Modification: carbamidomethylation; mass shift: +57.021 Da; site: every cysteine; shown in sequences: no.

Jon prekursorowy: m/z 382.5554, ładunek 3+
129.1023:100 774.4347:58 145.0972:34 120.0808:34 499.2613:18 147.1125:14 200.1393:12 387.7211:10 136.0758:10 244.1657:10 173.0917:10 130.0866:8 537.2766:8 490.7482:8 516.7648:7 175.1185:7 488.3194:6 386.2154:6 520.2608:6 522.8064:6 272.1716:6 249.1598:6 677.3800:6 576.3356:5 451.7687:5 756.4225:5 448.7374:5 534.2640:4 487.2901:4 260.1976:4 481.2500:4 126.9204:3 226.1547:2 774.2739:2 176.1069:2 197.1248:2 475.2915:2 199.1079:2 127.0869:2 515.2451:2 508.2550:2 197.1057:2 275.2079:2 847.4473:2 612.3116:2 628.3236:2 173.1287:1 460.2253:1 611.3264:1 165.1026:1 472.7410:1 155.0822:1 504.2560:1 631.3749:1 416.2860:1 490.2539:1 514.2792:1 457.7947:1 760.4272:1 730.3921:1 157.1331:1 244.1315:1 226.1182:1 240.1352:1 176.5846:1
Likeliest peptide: TAAKPTTTNLK
Chance of being right: 99%
Monoisotopic mass: 1144.6452 Da; Explained intensity: 58%; Backbone bonds with an ion: 9 of 10; Precursor neutral mass: 1144.644 Da; Order taken from the database: T8-N9
Peak labels:
147.1125 → y1
260.1976 → y2
475.2915 → y4
576.3356 → y5
677.3800 → y6
774.4347 → y7
387.7211 → y7++
451.7687 → y8++
487.2901 → y9++
522.8064 → y10++
173.0917 → b2
244.1315 → b3
129.1023 → y1-H2O
130.0866 → y1-NH3
756.4225 → y7-H2O
155.0822 → b2-H2O
226.1182 → b3-H2O
145.0972 → a2
515.2451 → internal PTTTN

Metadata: The peptides come from proteins digested with trypsin. Frag. method: HCD.